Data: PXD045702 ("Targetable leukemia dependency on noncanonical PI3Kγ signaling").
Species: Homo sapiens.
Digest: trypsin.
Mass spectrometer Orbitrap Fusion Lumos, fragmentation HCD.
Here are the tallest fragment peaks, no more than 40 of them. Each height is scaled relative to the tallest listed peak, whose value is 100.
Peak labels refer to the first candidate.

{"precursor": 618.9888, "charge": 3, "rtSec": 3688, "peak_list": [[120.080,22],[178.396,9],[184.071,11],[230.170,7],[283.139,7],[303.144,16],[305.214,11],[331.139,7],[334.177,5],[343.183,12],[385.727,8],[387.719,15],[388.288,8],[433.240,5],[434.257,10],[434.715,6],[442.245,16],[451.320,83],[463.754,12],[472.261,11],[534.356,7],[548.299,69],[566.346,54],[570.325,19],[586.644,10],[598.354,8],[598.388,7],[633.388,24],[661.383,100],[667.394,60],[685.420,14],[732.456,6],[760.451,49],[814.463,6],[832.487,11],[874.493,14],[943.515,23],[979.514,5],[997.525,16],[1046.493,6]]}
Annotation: 451.320 is y1; 566.346 is y2; 667.394 is y3; 814.463 is y4; 434.257 is b1; 548.299 is b2; 661.383 is b3; 760.451 is b4; 874.493 is b5; 442.245 is y5-H3PO4++; 997.525 is y6-H3PO4; 943.515 is b6-H3PO4; 633.388 is a3; 732.456 is a4; 120.080 is imm. F; 305.214 is cleaved tag
Best hit: [TMTpro]-ENIVNS[Phospho]FTDK[TMTpro] (prob. 99%)
Formula: C66[13C]14H130N15[15N]4O28P
Calculated mass: 1853.9421 Da
Error: +1.3 ppm
Explained intensity: 71%
Bonds covered: 9 of 9
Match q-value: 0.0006
Protein match: Serine/threonine-protein kinase greatwall (MASTL, Q96GX5)
Location: 507-516
Taxon: Homo sapiens
Measured neutral mass: 1853.945 Da
Order not shown by the fragments: none